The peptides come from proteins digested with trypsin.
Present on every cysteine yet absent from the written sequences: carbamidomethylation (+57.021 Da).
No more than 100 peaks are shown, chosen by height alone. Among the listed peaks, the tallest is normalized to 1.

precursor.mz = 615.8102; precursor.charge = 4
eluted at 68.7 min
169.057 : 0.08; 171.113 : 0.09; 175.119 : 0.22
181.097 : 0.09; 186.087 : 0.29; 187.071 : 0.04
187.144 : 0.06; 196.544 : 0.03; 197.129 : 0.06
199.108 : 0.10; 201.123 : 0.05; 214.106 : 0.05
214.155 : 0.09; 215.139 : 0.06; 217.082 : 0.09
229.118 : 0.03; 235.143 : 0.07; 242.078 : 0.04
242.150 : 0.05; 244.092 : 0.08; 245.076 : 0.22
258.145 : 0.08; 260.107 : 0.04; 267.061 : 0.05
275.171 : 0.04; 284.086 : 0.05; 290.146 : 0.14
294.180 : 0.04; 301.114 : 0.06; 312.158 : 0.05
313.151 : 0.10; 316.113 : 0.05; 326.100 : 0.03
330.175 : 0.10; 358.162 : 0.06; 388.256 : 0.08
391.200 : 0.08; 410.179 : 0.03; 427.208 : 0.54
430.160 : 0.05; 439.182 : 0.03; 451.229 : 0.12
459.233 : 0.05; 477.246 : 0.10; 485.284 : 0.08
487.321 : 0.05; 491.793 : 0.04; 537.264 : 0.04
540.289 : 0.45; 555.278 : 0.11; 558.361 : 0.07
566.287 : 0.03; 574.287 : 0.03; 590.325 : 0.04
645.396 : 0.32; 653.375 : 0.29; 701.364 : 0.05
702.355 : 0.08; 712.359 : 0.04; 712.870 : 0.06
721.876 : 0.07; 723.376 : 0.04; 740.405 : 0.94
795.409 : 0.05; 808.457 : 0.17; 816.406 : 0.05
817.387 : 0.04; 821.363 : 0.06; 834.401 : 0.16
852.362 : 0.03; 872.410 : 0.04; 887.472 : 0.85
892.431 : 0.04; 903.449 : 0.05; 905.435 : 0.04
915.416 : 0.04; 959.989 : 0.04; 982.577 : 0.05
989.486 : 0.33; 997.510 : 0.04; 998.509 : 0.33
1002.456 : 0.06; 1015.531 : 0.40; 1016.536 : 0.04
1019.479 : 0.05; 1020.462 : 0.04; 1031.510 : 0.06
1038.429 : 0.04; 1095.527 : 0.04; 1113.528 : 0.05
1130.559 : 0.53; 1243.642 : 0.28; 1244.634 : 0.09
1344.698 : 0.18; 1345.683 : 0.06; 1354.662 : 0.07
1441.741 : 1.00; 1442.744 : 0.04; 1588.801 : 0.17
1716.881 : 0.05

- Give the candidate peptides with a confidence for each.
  {"NADELSNKFPTLDQFSLLHDR": "99%"}

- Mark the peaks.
  y1 at 175.12; y2 at 290.15; y3 at 427.21; y3^2+ at 214.11; y4 at 540.29; y5 at 653.38; y6 at 740.41; y7 at 887.47; y8 at 1015.53; y9 at 1130.56; y10 at 1243.64; y11 at 1344.70; y12 at 1441.74; y13 at 1588.80; b2 at 186.09; b3 at 301.11; b4 at 430.16; b8 at 872.41; b9 at 1019.48; y3-NH3 at 410.18; y6-NH3 at 723.38; y8-NH3 at 998.51; y9-NH3 at 1113.53; b3-NH3 at 284.09; b9-NH3 at 1002.46; internal PT-CO at 171.11; internal PT-H2O at 181.10; internal AD at 187.07; internal TL-CO at 187.14; internal TL-H2O at 197.13; internal PT at 199.11; internal LS at 201.12; internal TL at 215.14; internal DE-CO at 217.08; internal LD at 229.12; internal DQ at 244.09; internal DE at 245.08; internal ADE at 316.11; internal SNK at 330.18; internal DEL at 358.16; internal SNKF at 477.25; internal PTLDQ at 555.28; y8 iso1 at 1016.54; y12 iso1 at 1442.74
Apparently also in the isolation window: VYQMQSDWYSAVLQK, 3+, precursor 615.97. Ions: y2 at 275.17; y3 at 388.26; b3 at 391.20; y4 at 487.32; y5 at 558.36; y6 at 645.40; y7 at 808.46; b8 at 1038.43